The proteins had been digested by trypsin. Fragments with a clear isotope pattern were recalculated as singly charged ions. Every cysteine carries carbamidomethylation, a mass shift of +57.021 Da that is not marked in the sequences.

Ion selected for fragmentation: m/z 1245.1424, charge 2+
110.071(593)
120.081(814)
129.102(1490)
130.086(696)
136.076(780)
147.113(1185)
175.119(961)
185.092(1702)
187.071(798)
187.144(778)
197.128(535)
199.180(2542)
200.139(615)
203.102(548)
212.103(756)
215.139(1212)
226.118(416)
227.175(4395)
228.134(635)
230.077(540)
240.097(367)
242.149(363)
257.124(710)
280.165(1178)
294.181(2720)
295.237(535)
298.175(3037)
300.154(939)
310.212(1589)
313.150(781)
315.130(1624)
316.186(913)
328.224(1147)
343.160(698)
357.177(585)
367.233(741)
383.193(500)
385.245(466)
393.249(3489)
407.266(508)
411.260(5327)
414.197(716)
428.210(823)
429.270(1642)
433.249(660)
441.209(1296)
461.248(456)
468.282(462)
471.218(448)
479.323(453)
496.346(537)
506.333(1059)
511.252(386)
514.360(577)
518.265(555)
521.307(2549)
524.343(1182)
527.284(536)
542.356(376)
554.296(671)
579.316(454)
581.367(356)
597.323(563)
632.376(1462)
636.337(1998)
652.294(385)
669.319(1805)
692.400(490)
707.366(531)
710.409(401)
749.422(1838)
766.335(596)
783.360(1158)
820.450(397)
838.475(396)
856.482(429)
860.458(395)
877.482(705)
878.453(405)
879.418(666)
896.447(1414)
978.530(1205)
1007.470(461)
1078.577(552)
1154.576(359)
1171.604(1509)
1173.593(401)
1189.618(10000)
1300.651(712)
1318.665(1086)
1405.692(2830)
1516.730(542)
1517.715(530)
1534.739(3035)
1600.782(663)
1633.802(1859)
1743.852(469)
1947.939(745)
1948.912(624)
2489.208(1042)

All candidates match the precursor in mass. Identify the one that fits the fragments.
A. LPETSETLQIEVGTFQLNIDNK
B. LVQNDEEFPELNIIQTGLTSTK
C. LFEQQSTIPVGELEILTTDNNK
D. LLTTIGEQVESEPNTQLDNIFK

LLTTIGEQVESEPNTQLDNIFK, listed as D. Matching the b and y ions to the spectrum gives 1 for A, 1 for B, 2 for C and 21 for D.

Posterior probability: 0.99
Matched peaks: {"imm F": 120.08, "y1-H2O": 129.10, "y1-NH3": 130.09, "y1": 147.11, "int TT-H2O": 185.09, "int GE": 187.07, "int LT-CO": 187.14, "int LT-H2O": 197.13, "a2": 199.18, "int QV-CO": 200.14, "int TT": 203.10, "int PN": 212.10, "int LT": 215.14, "b2": 227.18, "int QV": 228.13, "int DN": 230.08, "int QL": 242.15, "y2": 294.18, "int LTT-H2O": 298.18, "int IGE": 300.15, "b3-H2O": 310.21, "int PNT": 313.15, "int GEQ": 315.13, "int LTT": 316.19, "b3": 328.22, "int LDN": 343.16, "int EQV": 357.18, "y3": 407.27, "b4-H2O": 411.26, "int GEQV": 414.20, "b4": 429.27, "int PNTQ": 441.21, "int QLDN": 471.22, "a5": 514.36, "y4": 521.31, "b5-H2O": 524.34, "b5": 542.36, "int PNTQL": 554.30, "b6-H2O": 581.37, "y5": 636.34, "int PNTQLD": 669.32, "b7-H2O": 710.41, "y6": 749.42, "b8-H2O": 838.48, "b8": 856.48, "y7-NH3": 860.46, "y7": 877.48, "y8": 978.53, "b11-NH3": 1154.58, "b11": 1171.60, "y10": 1189.62, "b12": 1300.65, "y11": 1318.67, "y12": 1405.69, "y13-H2O": 1516.73, "y13-NH3": 1517.72, "y13": 1534.74, "y14": 1633.80, "y15-H2O": 1743.85, "y17": 1947.94}